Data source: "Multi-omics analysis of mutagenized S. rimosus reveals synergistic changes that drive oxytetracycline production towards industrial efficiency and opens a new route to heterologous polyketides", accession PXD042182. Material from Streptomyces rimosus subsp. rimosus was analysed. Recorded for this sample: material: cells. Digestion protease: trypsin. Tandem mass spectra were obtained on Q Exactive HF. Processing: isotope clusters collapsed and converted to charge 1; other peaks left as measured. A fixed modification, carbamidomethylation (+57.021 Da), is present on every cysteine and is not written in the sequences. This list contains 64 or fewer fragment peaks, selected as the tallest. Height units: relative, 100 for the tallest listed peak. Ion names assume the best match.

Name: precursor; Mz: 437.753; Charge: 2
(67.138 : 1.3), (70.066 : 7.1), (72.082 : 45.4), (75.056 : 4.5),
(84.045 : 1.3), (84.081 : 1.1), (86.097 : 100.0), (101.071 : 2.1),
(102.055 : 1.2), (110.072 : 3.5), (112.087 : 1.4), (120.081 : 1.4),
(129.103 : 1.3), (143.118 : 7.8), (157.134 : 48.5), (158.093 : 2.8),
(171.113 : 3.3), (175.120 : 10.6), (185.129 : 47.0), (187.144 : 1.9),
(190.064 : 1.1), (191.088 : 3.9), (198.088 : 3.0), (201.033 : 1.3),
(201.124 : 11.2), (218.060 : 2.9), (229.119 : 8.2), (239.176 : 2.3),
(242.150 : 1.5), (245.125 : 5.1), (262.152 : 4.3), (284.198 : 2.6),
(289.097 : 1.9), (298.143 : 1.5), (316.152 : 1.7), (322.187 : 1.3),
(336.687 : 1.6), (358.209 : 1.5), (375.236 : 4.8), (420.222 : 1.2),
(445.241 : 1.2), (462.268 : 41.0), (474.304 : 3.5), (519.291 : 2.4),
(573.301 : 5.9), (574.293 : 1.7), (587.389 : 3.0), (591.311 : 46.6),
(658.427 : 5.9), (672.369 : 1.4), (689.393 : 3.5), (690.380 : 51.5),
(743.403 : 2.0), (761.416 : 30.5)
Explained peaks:
  175.120 y1 +R
  262.152 y2 +S
  375.236 y3 +L
  462.268 y4 +S
  591.311 y5 +E
  690.380 y6 +V
  761.416 y7 +A
  185.129 b2 +LA
  284.198 b3 +V
  158.093 y1-NH3
  245.125 y2-NH3
  358.209 y3-NH3
  445.241 y4-NH3
  573.301 y5-H2O
  672.369 y6-H2O
  336.687 y6-H2O²⁺
  743.403 y7-H2O
  157.134 a2
  143.118 AV-CO internal
  171.113 AV internal
  201.124 SL internal
  229.119 VE internal
  298.143 VES-H2O internal
  316.152 VES internal
  72.082 Imm-V
  84.045 Imm-E-H2O
  86.097 Imm-L/I
  102.055 Imm-E
  112.087 Imm-R-NH3
Assignment: LAVESLSR
Est. probability: 0.99
Modifications: none
Elemental formula: C37H67N11O13
Matched intensity: 88%
Bonds covered: 7 of 7
Organism: Streptomyces rimosus
Order not fixed by the main ion series: none